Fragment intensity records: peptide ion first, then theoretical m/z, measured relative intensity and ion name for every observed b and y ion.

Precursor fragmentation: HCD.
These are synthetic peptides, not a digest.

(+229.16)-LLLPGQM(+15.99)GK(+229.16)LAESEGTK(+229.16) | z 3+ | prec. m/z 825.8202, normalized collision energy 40
343.254 [710] <b1>
376.276 [160] <y1>
456.338 [1000] <b2>
477.323 [50] <y2>
534.345 [210] <y3>
569.422 [660] <b3>
663.387 [60] <y4>
706.939 [10] <b9(2+)>
710.924 [30] <y9(2+)>
723.497 [30] <b5>
739.435 [90] <y10(2+)>
750.419 [180] <y5>
851.555 [40] <b6>
879.462 [150] <y6>
950.499 [160] <y7>
954.019 [50] <y14(2+)>
1063.583 [100] <y8>
1477.863 [20] <y10>

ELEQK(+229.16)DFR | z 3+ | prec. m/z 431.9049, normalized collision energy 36
175.119 [330] <y1>
243.134 [30] <b2>
322.187 [1000] <y2>
397.740 [110] <y4(2+)>
437.214 [150] <y3>
461.769 [170] <y5(2+)>
526.290 [220] <y6(2+)>
582.832 [30] <y7(2+)>

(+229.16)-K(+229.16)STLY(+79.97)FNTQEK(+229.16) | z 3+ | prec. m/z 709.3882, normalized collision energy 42
294.218 [180] <b1(2+)>
337.734 [190] <b2(2+)>
376.276 [1000] <y1>
388.258 [790] <b3(2+)>
444.800 [720] <b4(2+)>
505.318 [670] <y2>
566.314 [490] <b5(2+)>
587.428 [230] <b1>
633.377 [390] <y3>
639.849 [120] <b6(2+)>
696.870 [230] <b7(2+)>
734.425 [360] <y4>
747.394 [40] <b8(2+)>
775.508 [140] <b3>
848.468 [220] <y5>
888.592 [130] <b4>
995.536 [140] <y6>
1131.622 [50] <b5>
1278.690 [20] <b6>

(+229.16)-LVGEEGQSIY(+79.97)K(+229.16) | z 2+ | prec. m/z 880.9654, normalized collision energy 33
343.254 [1000] <b1>
376.276 [380] <y1>
442.323 [780] <b2>
499.344 [180] <b3>
619.305 [370] <y2>
628.387 [380] <b4>
660.308 [10] <y9(2+)>
709.842 [30] <y10(2+)>
732.389 [140] <y3>
757.429 [380] <b5>
814.451 [140] <b6>
819.422 [390] <y4>
942.509 [210] <b7>
1004.502 [240] <y6>
1029.541 [100] <b8>
1133.544 [60] <y7>
1142.625 [70] <b9>
1262.587 [20] <y8>
1319.608 [170] <y9>
1385.655 [30] <b10>
1418.677 [80] <y10>

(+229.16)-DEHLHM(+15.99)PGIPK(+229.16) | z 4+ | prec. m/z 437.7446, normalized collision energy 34
237.168 [650] <y2(2+)>
287.819 [20] <b5(3+)>
306.153 [20] <b3(2+)>
336.831 [260] <b6(3+)>
345.197 [60] <b1>
362.695 [10] <b4(2+)>
369.181 [30] <b7(3+)>
376.276 [450] <y1>
388.189 [130] <b8(3+)>
431.224 [570] <b5(2+)>
473.328 [1000] <y2>
474.240 [40] <b2>
504.742 [750] <b6(2+)>
553.269 [20] <b7(2+)>
581.779 [280] <b8(2+)>
611.299 [90] <b3>
638.321 [10] <b9(2+)>
724.383 [130] <b4>
861.442 [40] <b5>

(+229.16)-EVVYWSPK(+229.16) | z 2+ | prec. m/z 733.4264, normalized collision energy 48
359.213 [1000] <b1>
376.276 [210] <y1>
458.281 [600] <b2>
473.328 [330] <y2>
557.350 [320] <b3>
560.361 [70] <y3>
720.413 [90] <b4>
746.440 [10] <y4>

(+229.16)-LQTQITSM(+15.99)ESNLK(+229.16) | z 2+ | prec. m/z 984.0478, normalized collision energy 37
343.254 [790] <b1>
376.276 [825] <y1>
471.313 [719] <b2>
489.360 [333] <y2>
572.361 [421] <b3>
603.403 [246] <y3>
690.435 [421] <y4>
700.419 [1000] <b4>
813.503 [526] <b5>
819.477 [228] <y5>
914.551 [316] <b6>
966.513 [35] <y6>
1001.583 [175] <b7>
1053.545 [35] <y7>
1154.592 [53] <y8>
1277.661 [18] <b9>

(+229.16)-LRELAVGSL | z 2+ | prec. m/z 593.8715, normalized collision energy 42
132.102 [770] <y1>
219.134 [740] <y2>
276.155 [100] <y3>
343.254 [150] <b1>
371.245 [440] <b4(2+)>
375.224 [20] <y4>
406.763 [1000] <b5(2+)>
456.297 [360] <b6(2+)>
484.808 [550] <b7(2+)>
499.355 [110] <b2>
528.324 [260] <b8(2+)>
628.398 [110] <b3>
741.482 [180] <b4>
812.519 [490] <b5>
844.489 [50] <y8>
911.588 [100] <b6>
968.609 [120] <b7>
1055.641 [20] <b8>

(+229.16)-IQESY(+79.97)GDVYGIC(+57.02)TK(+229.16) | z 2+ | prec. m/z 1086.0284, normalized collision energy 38
343.254 [1000] <b1>
376.276 [820] <y1>
471.313 [630] <b2>
477.323 [440] <y2>
600.355 [630] <b3>
637.354 [920] <y3>
687.387 [390] <b4>
750.438 [200] <y4>
807.460 [650] <y5>
930.417 [100] <b5>
970.523 [460] <y6>
987.439 [70] <b6>
1069.591 [450] <y7>
1102.466 [660] <b7>
1184.618 [100] <y8>
1201.534 [220] <b8>
1241.640 [120] <y9>
1364.597 [180] <b9>
1421.619 [120] <b10>
1534.703 [70] <b11>
1571.701 [70] <y11>

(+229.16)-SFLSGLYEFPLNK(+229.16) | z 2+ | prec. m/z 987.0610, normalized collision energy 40
317.202 [820] <b1>
376.276 [440] <y1>
464.271 [920] <b2>
490.319 [500] <y2>
577.355 [560] <b3>
603.403 [110] <y3>
664.387 [450] <b4>
700.456 [1000] <y4>
721.408 [850] <b5>
834.492 [670] <b6>
847.524 [260] <y5>
976.567 [70] <y6>
997.556 [350] <b7>
1126.598 [430] <b8>
1139.630 [70] <y7>
1252.714 [20] <y8>
1273.667 [100] <b9>
1309.735 [30] <y9>
1396.767 [30] <y10>